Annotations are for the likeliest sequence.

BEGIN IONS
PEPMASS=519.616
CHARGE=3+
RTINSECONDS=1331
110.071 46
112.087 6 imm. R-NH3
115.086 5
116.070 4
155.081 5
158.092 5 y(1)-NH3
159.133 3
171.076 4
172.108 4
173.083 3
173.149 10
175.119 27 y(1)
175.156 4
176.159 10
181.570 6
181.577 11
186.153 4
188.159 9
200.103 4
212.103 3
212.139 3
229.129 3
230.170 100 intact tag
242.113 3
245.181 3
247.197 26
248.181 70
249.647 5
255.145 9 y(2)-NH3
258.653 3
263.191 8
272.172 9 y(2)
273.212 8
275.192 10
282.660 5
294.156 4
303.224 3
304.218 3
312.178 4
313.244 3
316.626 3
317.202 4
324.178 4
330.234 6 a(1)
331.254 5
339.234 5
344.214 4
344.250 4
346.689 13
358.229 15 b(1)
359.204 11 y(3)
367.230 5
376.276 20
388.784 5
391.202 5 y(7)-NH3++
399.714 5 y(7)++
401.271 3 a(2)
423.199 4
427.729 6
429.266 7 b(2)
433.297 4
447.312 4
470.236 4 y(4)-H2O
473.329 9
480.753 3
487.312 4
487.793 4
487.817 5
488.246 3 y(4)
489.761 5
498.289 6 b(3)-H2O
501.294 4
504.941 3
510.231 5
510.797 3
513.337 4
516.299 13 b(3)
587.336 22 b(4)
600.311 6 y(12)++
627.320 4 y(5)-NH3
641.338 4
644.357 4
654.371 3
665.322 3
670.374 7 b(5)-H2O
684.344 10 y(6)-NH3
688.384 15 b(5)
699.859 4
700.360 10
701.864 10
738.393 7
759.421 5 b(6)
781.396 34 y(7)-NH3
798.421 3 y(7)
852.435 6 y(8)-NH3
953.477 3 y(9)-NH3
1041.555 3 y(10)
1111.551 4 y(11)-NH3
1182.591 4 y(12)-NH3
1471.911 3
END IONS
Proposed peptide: (tmt)-QASATAPGRESPR (prob. 0.99)
Modifications: a TMT 6/10/11-plex tag on the N-terminus; Backbone bonds with an ion: 10 of 12; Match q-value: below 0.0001; Protein match: Protein bassoon (Bsn, O88737); Taxon: Mus musculus; Neutral mass: 1555.826 Da; Residues whose order the peaks leave open: P7-R9

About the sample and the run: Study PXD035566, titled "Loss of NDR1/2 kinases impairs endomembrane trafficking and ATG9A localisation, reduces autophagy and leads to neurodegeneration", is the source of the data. The biological source of the sample is Mus musculus. The study asks how loss of the kinases NDR1 and NDR2 in neurons affects brain proteostasis, endocytosis and autophagy. Hippocampi from five neuron-specific Ndr1/2 double knockout mice and five control littermates at postnatal day 20 were TMT 10-plex labelled and analysed for total proteome and phosphoproteome. Only two runs are deposited: one high-pH fraction of the total proteome acquired with two fragmentation methods. The sample: strain: C57BL/6J background; material: hippocampus; time: postnatal day 20; extract: total proteome (phospho-enrichment flow-through), high-pH reversed-phase fraction; tmt mix: 5 control and 5 Ndr1/2 double knockout hippocampi; fraction: high-pH fraction 4. The digest was prepared with trypsin. Mass spectrometer Orbitrap Eclipse, fragmentation HCD.